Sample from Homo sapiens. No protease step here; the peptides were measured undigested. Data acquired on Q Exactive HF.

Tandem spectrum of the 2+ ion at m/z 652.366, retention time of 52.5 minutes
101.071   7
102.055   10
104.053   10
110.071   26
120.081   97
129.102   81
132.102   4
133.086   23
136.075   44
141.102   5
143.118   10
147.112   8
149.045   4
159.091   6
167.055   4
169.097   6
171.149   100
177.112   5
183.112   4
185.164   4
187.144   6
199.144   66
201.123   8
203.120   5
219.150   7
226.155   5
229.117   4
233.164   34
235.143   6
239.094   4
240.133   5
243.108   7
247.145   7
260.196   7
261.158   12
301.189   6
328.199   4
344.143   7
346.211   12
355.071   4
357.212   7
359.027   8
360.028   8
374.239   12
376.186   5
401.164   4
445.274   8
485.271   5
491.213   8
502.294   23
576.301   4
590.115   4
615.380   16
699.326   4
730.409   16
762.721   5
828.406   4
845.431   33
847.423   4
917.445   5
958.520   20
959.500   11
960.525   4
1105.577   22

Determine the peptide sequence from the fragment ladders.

At charge 2+, a precursor m/z of 652.366 gives a neutral mass of 1302.717 Da.

y series, C-terminal end first, starting from the mass of water plus a proton (19.018):
y1 147.112: +128.094 = K
y2 260.196: +113.084 = L/I
y3 374.239: +114.043 = N
y4 445.274: +71.035 = A
y5 502.294: +57.020 = G
y6 615.380: +113.086 = L/I
y7 730.409: +115.029 = D
y8 845.431: +115.022 = D
y9 958.520: +113.089 = L/I
y10 1105.577: +147.057 = F
The last y ion falls 198.15 short of MH+, which corresponds to a gap consistent with V + V

From a start of one proton (1.007), the b ions read from the N-terminal end:
b2 199.144: +198.137 = a gap consistent with V + V
b3 346.211: +147.067 = F

Reading, N- to C-terminus: [198.137]FLDDLGANLK (unresolved stretches are given as masses). L stands for leucine or isoleucine, which have the same mass.

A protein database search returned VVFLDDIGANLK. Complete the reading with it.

Gap 198.137 -> VV (198.137)
Whole peptide: calculated 1302.718 Da, measured 1302.717.

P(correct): 99%
Identified fragments:
ion	m/z
F immonium	120.081
y1-H2O	129.102
y1	147.112
a2	171.149
b2	199.144
internal LD-CO	201.123
internal VF-CO	219.150
internal LD	229.117
internal FL-CO	233.164
internal GAN	243.108
internal VF	247.145
y2	260.196
internal FL	261.158
b3-H2O	328.199
internal LDD	344.143
b3	346.211
y3-NH3	357.212
y3	374.239
internal FLD	376.186
internal DDIG	401.164
y4	445.274
y5-NH3	485.271
internal FLDD	491.213
y5	502.294
y6	615.380
y7	730.409
y8-NH3	828.406
y8	845.431
y9	958.520
y10	1105.577